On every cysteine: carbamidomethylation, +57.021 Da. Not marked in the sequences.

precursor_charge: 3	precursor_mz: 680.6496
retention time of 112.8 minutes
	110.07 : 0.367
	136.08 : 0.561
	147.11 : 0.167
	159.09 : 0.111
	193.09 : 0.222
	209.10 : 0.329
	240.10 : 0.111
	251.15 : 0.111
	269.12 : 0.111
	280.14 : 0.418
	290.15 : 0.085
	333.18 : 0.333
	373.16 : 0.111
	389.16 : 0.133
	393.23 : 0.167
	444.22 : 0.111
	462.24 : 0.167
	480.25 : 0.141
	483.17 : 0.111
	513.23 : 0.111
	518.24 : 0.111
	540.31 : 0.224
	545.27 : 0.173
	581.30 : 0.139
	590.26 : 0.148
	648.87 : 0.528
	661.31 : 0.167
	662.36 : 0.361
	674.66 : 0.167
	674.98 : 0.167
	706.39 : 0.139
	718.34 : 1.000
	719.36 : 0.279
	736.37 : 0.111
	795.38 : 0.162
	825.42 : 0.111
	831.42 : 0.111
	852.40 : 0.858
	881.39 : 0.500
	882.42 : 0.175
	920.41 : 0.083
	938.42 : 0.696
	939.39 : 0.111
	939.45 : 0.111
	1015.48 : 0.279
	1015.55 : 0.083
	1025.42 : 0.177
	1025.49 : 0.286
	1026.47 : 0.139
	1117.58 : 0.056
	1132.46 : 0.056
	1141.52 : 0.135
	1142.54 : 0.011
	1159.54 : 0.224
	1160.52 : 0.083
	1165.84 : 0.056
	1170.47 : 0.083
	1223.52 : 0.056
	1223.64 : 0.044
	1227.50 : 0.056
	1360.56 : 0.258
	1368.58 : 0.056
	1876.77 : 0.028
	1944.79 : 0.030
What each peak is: y1+ +K (147.11) | y3+ +GE (333.18) | y6+ +AEQ (661.31) | y7+ +G (718.34) | y8+ +Y (881.39) | y9+ +G (938.42) | y10++ +S (513.23) | y13+ +DGY (1360.56) | b2+ +AH (209.10) | b3+ +A (280.14) | b4+ +L (393.23) | b5+ +S (480.25) | b6+ +T (581.30) | b10+ (1015.48) | b12+ +SG (1159.54) | y4-NH3+ (444.22) | y9-H2O+ (920.41) | b5-H2O+ (462.24) | b7-H2O+ (662.36) | b12-H2O+ (1141.52) | b19-NH3+ (1876.77) | precursor-H2O+++ (674.66) | precursor-NH3+++ (674.98) | H immonium (110.07) | Y immonium (136.08)
Hits:
#1 AHALSTVDGYSGYGAEQGEK (confident, 99%)
Molecular formula: C87H130N24O33
Precursor mass error: +1.8 ppm
Explained intensity: 55%
Backbone bonds with an ion: 13 of 19
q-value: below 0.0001
Observed mass: 2038.927 Da

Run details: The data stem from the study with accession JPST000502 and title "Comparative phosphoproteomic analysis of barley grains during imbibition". Experimental condition: organism: Hordeum vulgare; strain: Golden Promise; material: embryo; extract: phosphopeptide enrichment (HAMMOC, titania). Proteins were cut into peptides with trypsin. These spectra were measured on TripleTOF 5600.